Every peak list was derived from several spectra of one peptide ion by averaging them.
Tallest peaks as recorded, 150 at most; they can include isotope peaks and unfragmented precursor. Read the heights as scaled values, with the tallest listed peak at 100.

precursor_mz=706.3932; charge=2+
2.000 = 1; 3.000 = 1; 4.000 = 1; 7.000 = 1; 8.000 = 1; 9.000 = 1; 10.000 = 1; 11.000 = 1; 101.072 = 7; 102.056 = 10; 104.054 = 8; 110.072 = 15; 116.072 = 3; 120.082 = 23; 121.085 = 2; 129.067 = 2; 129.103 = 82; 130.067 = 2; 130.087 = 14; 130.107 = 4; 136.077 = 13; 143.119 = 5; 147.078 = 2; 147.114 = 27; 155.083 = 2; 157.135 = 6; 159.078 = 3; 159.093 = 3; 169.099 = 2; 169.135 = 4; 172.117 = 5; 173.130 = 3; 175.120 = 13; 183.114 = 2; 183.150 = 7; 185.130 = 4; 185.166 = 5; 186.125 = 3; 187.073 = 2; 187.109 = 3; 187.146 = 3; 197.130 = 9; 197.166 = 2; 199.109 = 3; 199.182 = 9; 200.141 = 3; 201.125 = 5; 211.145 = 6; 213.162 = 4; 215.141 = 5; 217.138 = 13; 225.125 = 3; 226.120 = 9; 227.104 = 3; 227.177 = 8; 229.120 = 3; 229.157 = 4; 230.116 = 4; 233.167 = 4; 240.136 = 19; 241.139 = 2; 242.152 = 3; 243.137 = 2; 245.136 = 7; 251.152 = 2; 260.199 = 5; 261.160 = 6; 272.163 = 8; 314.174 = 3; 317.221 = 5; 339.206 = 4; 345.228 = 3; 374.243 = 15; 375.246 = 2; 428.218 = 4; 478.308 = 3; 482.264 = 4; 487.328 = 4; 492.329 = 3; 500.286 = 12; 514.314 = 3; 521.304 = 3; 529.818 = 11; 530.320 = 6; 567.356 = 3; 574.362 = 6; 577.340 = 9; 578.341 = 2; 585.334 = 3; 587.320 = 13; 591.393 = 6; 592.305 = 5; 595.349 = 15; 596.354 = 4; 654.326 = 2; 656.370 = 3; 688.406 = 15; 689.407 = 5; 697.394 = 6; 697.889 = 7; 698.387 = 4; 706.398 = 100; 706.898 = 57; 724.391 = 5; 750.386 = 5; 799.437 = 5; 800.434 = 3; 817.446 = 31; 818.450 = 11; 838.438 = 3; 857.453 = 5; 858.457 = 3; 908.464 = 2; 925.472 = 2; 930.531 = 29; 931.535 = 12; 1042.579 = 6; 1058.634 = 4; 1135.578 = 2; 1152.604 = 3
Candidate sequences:
#1 E[Glu->pyro-Glu]LEKLENSLGGIK (almost certain)
Order taken from the database: E1-L2
Peak labels:
102.056,imm. E
129.103,y1-H2O
130.087,y1-NH3
130.107,y1-H2O iso1
147.114,y1
197.130,a2
225.125,b2
260.199,y2
317.221,y3
374.243,y4
375.246,y4 iso1
482.264,b4
487.328,y5
521.304,y10-NH3^2
529.818,y10^2
530.320,y10^2 iso1
567.356,a5
574.362,y6
577.340,b5-H2O
578.341,b5-H2O iso1
585.334,y11-H2O^2
595.349,b5
596.354,b5 iso1
688.406,y7
689.407,y7 iso1
697.394,parent-H2O^2
697.889,parent-NH3^2
698.387,parent-NH3^2 iso1
706.398,parent^2
706.898,parent^2 iso1
724.391,b6
799.437,y8-H2O
800.434,y8-H2O iso1
817.446,y8
818.450,y8 iso1
838.438,b7
925.472,b8
930.531,y9
931.535,y9 iso1
1058.634,y10
1135.578,b11-NH3
1152.604,b11

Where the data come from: This sample is of Escherichia coli origin. Dissociation method: HCD.